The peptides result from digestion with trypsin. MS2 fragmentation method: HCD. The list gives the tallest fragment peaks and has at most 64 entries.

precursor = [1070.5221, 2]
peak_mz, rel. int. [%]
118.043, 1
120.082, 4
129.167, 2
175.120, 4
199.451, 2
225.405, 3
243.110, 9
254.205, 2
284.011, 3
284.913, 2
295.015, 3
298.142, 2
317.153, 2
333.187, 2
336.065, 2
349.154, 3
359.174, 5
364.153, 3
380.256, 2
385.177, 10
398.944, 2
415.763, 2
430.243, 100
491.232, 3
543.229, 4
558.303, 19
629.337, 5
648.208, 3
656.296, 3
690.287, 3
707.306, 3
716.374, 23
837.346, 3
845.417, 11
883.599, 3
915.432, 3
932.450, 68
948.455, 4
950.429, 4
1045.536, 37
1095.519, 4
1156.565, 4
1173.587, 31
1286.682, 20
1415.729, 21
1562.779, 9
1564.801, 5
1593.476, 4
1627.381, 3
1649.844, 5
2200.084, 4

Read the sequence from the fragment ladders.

The 2+ precursor ion, m/z 1070.5221, has neutral mass 2139.030 Da.

In the y series, reading runs from the C-terminus and begins at water plus a proton (19.018):
y1 175.120: +156.102 = R
y3 333.187: +158.067 = possibly A + S, or G + T (order not shown)
y4 430.243: +97.056 = P
y5 558.303: +128.060 = Q
y6 629.337: +71.034 = A
y7 716.374: +87.037 = S
y8 845.417: +129.043 = E
y9 932.450: +87.033 = S
y10 1045.536: +113.086 = L/I
y11 1173.587: +128.051 = Q
y12 1286.682: +113.095 = L/I
y13 1415.729: +129.047 = E
y14 1562.779: +147.050 = F
MH+ minus the last y ion: 577.26 = residues left unassigned

Series: b; read from: N-terminus; start: a proton (1.007):
b ion 491.232: +490.225 = residues left unassigned
b ion 1095.519: +604.287 = residues left unassigned

Joining the ladders at b 491.232 and y 1562.779: 87.03 = S

What the steps support is <gap 490.225>SFELQLSESAQP<gap 158.067>R; they leave the rest open. Read L as L or I.

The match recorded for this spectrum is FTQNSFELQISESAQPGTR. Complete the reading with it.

490.225 Da is FTQN, whose residues add up to 490.218.
158.067 Da is GT, whose residues add up to 158.069.
The peptide's calculated mass is 2139.023 Da.

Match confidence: high
Labelled peaks: 175.120 y1+; 333.187 y3+; 430.243 y4+; 558.303 y5+; 629.337 y6+; 716.374 y7+; 845.417 y8+; 932.450 y9+; 1045.536 y10+; 1173.587 y11+; 1286.682 y12+; 1415.729 y13+; 1562.779 y14+; 1649.844 y15+; 491.232 b4+; 1095.519 b9+; 915.432 y9-NH3+; 1156.565 y11-NH3+; 359.174 b3-H2O+; 837.346 b7-NH3+; 950.429 b8-NH3+; 243.110 int. QN; 349.154 int. NSF; 364.153 int. SFE; 120.082 F immonium